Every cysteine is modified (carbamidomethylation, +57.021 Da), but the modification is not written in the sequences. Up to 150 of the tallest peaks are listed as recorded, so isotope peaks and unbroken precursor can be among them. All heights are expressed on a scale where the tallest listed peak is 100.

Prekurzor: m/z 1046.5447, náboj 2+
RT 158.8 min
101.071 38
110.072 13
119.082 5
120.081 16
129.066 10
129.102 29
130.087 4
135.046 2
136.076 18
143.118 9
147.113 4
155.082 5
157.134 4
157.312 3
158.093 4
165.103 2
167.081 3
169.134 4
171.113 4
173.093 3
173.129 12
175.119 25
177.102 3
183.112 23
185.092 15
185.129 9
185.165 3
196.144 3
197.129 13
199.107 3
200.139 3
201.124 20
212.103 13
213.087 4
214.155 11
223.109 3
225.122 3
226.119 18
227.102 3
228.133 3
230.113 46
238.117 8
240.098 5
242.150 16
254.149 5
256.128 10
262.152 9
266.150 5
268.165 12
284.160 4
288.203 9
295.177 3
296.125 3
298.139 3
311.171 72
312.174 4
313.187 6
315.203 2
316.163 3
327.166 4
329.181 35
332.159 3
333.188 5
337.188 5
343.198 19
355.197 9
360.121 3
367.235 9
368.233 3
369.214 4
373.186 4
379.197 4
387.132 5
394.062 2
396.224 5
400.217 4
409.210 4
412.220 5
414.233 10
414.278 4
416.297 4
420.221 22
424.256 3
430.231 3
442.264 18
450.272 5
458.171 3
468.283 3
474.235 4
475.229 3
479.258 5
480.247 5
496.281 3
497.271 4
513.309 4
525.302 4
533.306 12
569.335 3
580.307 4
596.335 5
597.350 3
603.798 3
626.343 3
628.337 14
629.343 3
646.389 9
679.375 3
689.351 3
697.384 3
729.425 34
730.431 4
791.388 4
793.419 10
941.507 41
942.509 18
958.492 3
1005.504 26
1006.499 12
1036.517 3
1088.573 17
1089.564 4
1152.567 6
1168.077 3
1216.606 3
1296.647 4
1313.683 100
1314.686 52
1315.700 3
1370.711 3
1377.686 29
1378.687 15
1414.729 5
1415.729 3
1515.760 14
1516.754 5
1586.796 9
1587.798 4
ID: VTQIATTPQFPDM(ox)ILSASR (99%)
Modified residues: oxidation on M13 | Calculated mass: 2091.0670 Da | Error: +3.7 ppm | Share of listed intensity explained: 58% | From protein: Small ribosomal subunit protein RACK1 (RACK1, P63244) | Protein positions: 18-36 | Order not fixed by the main ion series: V1-T2, P8-Q9, P11-D12
Identified fragments: 101.071 -> imm(Q); 120.081 -> imm(F); 158.093 -> y_1-NH3; 173.129 -> a_2; 175.119 -> y_1; 183.112 -> b_2-H2O; 201.124 -> b_2; 262.152 -> y_2; 311.171 -> b_3-H2O; 312.174 -> b_3-H2O M+1; 313.187 -> internal-QIA; 316.163 -> y_3-NH3; 327.166 -> internal-TPQ; 329.181 -> b_3; 333.188 -> y_3; 343.198 -> internal-TQI; 360.121 -> internal-PDM(ox); 373.186 -> internal-PQF; 414.233 -> internal-TQIA; 420.221 -> y_4; 424.256 -> b_4-H2O; 442.264 -> b_4; 474.235 -> internal-TPQF; 496.281 -> b_5-NH3; 513.309 -> b_5; 533.306 -> y_5; 596.335 -> b_6-H2O; 646.389 -> y_6; 689.351 -> y_12²⁺; 697.384 -> b_7-H2O; 729.425 -> y_7-CH4SO; 730.431 -> y_7-CH4SO M+1; 793.419 -> y_7; 941.507 -> y_9-CH4SO; 942.509 -> y_9-CH4SO M+1; 1005.504 -> y_9; 1006.499 -> y_9 M+1; 1088.573 -> y_10-CH4SO; 1152.567 -> y_10; 1313.683 -> y_12-CH4SO; 1314.686 -> y_12-CH4SO M+1; 1315.700 -> y_12-CH4SO M+2; 1377.686 -> y_12; 1378.687 -> y_12 M+1; 1414.729 -> y_13-CH4SO; 1415.729 -> y_13-CH4SO M+1

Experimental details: Sample source (organism): Homo sapiens. Cells fractionated into secreted, cytoplasmic and nuclear fractions; nuclear proteins digested; data-dependent bottom-up LC-MS/MS on Q Exactive Orbitrap; MaxQuant label-free quantification. The sample: material: primary fibroblasts; treatment: untreated control; extract: nuclear protein fraction; method: LC-MS/MS Q Exactive, data-dependent, label-free. The spectra were recorded with HCD fragmentation.